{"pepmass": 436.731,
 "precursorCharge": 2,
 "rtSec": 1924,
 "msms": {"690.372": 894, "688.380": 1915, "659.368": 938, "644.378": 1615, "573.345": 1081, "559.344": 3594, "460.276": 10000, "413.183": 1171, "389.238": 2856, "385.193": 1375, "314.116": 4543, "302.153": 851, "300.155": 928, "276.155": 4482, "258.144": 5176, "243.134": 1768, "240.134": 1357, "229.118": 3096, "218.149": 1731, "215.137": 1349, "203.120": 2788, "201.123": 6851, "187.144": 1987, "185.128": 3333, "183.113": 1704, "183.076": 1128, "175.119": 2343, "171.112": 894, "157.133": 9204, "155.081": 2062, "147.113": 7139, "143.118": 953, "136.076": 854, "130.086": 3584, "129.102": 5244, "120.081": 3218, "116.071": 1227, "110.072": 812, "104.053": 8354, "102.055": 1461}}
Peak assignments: y(1) (147.113) | y(2) (276.155) | y(3) (389.238) | y(4) (460.276) | y(5) (559.344) | b(2) (183.076) | b(3) (314.116) | b(4) (413.183) | y(1)-18 (129.102) | y(1)-17 (130.086) | y(2)-18 (258.144) | a(2) (155.081) | int. VA-28 (143.118) | int. AL-28 (157.133) | int. VA (171.112) | int. AL (185.128) | int. LE-28 (215.137) | int. LE (243.134) | int. AMV (302.153) | E immonium (102.055) | M immonium (104.053)
Interpretation: [Gln->pyro-Glu]-QAMVALEK
How sure: near certain
Next best: none
Modified residues: cyclisation to pyroglutamate on the N-terminus
Theoretical neutral mass: 871.4473 Da
Intensity explained: 68%
Bond coverage: 6 of 7
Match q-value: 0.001
From protein: Cilia- and flagella-associated protein 206 (PCOR1329_LOCUS70294, A0ABN9WWD7)
Stretches of unproven order: Q1-A2

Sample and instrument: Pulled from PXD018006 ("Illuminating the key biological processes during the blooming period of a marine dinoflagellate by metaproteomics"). The sample material stems from Prorocentrum donghaiense. Recorded for this sample: material: cells (field phytoplankton); setting: coastal sea, dinoflagellate bloom area; extract: tryptic peptides, high-pH reversed-phase fraction. Digestion enzyme: trypsin. Acquisition: HCD on Q Exactive HF.